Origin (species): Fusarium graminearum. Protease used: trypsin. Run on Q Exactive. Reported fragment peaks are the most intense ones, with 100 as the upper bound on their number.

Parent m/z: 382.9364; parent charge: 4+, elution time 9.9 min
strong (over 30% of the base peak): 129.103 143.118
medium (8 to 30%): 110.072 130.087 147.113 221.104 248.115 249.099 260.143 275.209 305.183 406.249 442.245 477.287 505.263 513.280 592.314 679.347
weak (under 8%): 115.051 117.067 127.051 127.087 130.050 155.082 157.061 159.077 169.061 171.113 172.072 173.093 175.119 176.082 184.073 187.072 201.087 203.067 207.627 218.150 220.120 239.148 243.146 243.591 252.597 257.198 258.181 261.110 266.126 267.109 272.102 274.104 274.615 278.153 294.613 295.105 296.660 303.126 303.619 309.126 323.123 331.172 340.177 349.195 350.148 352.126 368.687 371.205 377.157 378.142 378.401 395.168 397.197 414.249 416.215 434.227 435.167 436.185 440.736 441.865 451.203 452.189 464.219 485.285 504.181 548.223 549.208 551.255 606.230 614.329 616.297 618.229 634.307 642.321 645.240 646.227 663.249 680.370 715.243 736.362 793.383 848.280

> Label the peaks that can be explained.
y(1)	147.113
y(2)	275.209
y(3)	406.249
y(4)	477.287
y(4)²⁺	239.148
y(5)	592.314
y(5)²⁺	296.660
y(6)	679.347
y(6)²⁺	340.177
y(7)	736.362
y(7)²⁺	368.687
y(8)	793.383
y(8)²⁺	397.197
b(2)	171.113
y(1)-H2O	129.103
y(1)-NH3	130.087
y(2)-H2O	257.198
y(2)-NH3	258.181
y(6)-H2O²⁺	331.172
a(2)	143.118
int. SDA	274.104
int. QHE-H2O	377.157
int. QHE	395.168
int. QHEG	452.189
imm H	110.072

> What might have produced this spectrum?
GIQHEGNGGSDAMKK 99%
Likely also present: VRDAAEAESAK/3 at m/z 382.86, with y(2) 218.150, y(3) 305.183, b(3) 371.205, y(4) 434.227, b(4) 442.245, y(5) 505.263, b(5) 513.280, y(6) 634.307, b(6) 642.321